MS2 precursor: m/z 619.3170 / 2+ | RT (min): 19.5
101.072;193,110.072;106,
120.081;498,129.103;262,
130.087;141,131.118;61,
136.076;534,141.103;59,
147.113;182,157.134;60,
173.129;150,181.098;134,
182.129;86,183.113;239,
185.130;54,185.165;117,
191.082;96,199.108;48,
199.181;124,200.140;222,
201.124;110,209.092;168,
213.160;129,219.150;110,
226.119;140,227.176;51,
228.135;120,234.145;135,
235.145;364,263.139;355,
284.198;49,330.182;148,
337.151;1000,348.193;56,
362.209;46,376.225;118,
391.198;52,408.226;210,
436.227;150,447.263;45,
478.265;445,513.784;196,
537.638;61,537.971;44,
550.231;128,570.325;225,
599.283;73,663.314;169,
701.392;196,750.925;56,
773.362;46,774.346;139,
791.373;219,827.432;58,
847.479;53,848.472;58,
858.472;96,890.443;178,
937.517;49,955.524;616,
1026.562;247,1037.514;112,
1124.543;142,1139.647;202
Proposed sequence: ISFVQLNC[+57.0215]EK
Conf.: firm
Lower-ranked matches: n/a
Mods: carbamidomethylation on C8; Elemental formula: C54H88N14O17S; Monoisotopic mass: 1236.6173 Da; Error: +1.8 ppm; Matched intensity: 29%; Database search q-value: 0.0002; Protein: Phosphoinositide phosphatase SAC1 (PF3D7_1354200, Q8IDF9); Protein's organism: Plasmodium falciparum; Neutral mass: 1236.619 Da
Fragment assignments: imm(Q) (101.072), imm(F) (120.081), y1-H2O (129.103), y1-NH3 (130.087), y1 (147.113), a2 (173.129), b2-H2O (183.113), b2 (201.124), b3-H2O (330.182), b3 (348.193), b4 (447.263), y4 (550.231), y5 (663.314), y6-H2O (773.362), y6-NH3 (774.346), y6 (791.373), y7 (890.443), y8 (1037.514), y9 (1124.543)

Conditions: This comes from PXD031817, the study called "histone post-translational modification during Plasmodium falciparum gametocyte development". Origin (species): Plasmodium falciparum 3D7. Sample conditions: strain: 3D7; material: gametocytes; extract: acid-extracted histones, in-gel digest. Protease for the digest: trypsin. Run on Q Exactive Plus.